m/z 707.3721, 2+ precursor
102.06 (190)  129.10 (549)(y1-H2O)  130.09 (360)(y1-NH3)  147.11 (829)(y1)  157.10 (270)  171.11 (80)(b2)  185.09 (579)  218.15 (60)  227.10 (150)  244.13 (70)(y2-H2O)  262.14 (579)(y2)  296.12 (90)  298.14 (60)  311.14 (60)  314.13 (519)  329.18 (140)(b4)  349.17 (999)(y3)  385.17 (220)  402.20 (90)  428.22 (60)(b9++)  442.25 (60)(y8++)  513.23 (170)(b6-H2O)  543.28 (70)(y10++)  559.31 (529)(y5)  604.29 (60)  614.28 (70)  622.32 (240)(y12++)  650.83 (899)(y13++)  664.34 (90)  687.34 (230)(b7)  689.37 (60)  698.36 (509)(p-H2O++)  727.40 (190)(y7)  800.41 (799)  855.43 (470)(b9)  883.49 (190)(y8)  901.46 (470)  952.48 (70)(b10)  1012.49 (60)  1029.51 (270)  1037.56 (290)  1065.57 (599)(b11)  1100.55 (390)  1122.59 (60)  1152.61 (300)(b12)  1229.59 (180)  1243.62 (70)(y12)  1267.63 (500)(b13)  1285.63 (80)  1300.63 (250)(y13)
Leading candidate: IGGTSDRPAPISDK [99%]
Modified residues: none | Chemical formula: C59H100N18O22 | Theoretical neutral mass: 1412.7260 Da | Precursor mass error: +2.6 ppm | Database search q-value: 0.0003 | Observed mass: 1412.730 Da | Cleavage: one end was not made by the enzyme | Order taken from the database: G3-T4, S5-D6, P8-A9

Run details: Protease: trypsin. Instrument for these spectra: Q Exactive.